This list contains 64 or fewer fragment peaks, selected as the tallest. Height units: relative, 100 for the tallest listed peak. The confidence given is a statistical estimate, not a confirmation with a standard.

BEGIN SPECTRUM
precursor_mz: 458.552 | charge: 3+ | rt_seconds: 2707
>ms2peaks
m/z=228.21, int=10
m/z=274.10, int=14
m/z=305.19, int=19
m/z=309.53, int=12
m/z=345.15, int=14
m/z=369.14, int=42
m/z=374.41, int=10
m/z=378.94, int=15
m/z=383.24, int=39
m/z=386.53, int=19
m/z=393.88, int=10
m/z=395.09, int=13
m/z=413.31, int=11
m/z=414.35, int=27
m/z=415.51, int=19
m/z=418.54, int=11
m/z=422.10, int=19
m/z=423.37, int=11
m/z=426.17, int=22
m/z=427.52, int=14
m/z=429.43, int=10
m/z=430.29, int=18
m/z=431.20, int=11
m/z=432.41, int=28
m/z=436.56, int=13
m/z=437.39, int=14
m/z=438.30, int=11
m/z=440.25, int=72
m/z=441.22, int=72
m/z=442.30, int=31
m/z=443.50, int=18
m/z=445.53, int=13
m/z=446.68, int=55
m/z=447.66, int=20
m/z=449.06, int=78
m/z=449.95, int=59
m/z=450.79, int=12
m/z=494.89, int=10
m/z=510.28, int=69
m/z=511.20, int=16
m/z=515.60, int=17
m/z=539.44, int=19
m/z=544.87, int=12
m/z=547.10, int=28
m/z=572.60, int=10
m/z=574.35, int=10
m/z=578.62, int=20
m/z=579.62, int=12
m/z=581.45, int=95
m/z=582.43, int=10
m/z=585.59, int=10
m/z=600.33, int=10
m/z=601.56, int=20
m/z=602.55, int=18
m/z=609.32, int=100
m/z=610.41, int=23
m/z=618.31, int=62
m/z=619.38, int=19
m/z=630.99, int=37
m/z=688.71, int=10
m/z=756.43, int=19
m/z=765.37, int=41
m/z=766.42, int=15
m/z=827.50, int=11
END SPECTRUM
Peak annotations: y4+ at 510.28, y5+ +V at 609.32, y6+ +F at 756.43, y6++ at 378.94, y7+ +A at 827.50, y7++ at 414.35, y10++ +GGM(ox) at 544.87, y12++ +GD at 630.99, b6++ at 274.10, b7+ +A at 618.31, b8+ +F at 765.37, b8++ at 383.24, y4+ isotope at 511.20, y5+ isotope at 610.41, b7+ isotope at 619.38, b8+ isotope at 766.42
Possible sequences:
1. IGDGGM(ox)AFVYEAK - very high, 99%
PTMs: oxidation on M6
Theoretical neutral mass: 1372.6333 Da
Intensity explained: 32%
Bond coverage: 6 of 12
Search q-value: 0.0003
Precursor neutral mass: 1372.634 Da

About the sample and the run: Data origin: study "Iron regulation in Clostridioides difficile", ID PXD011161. Sample organism: Clostridioides difficile 050-P50-2011. Conditions of this sample: material: cells (cytoplasmic proteome); genotype: wild type; treatment: low iron; dose: 0.2 µM iron; time: exponential growth phase; medium: Clostridium difficile minimal medium (CDMM). For digestion, trypsin was used. Instrument: LTQ Orbitrap Elite, CID. Fragment tolerance: 0.5 m/z.